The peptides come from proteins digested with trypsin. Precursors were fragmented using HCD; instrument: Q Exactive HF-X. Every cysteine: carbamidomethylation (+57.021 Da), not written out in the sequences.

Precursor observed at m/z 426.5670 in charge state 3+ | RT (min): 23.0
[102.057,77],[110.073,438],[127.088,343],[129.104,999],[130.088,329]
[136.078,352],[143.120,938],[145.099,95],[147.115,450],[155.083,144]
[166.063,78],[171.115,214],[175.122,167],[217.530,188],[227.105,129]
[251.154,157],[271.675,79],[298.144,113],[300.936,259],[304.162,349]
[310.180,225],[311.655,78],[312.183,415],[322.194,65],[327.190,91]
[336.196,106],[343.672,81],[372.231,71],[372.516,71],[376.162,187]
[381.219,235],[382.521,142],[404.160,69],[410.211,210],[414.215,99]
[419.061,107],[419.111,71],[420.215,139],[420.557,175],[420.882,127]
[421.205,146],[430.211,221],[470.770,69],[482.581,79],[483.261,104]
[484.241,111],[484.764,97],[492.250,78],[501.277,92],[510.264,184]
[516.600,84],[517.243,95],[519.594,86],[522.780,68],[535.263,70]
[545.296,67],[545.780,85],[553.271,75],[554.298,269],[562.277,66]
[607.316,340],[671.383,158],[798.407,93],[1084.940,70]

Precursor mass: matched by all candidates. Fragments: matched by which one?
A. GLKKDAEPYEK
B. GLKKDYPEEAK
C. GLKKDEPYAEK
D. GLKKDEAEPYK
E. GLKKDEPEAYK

GLKKDEPEAYK, candidate E. Ion types: b and y; matched: 3 for A, 3 for B, 8 for C, 9 for D and 11 for E.

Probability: 0.90
Interpreted peaks: {"y1": 147.115, "y2": 310.180, "y3": 381.219, "y4": 510.264, "y5": 607.316, "y5^2": 304.162, "y9^2": 554.298, "b2": 171.115, "b5^2": 271.675, "b6": 671.383, "b6^2": 336.196, "b9^2": 484.764, "y1-H2O": 129.104, "y1-NH3": 130.088, "y4-H2O": 492.250, "y9-H2O^2": 545.296, "y9-NH3^2": 545.780, "b6-H2O^2": 327.190, "a2": 143.120, "int EP": 227.105, "int PEA": 298.144, "int KKD": 372.231, "int KKDE": 501.277, "immonium E": 102.057, "immonium Y": 136.078}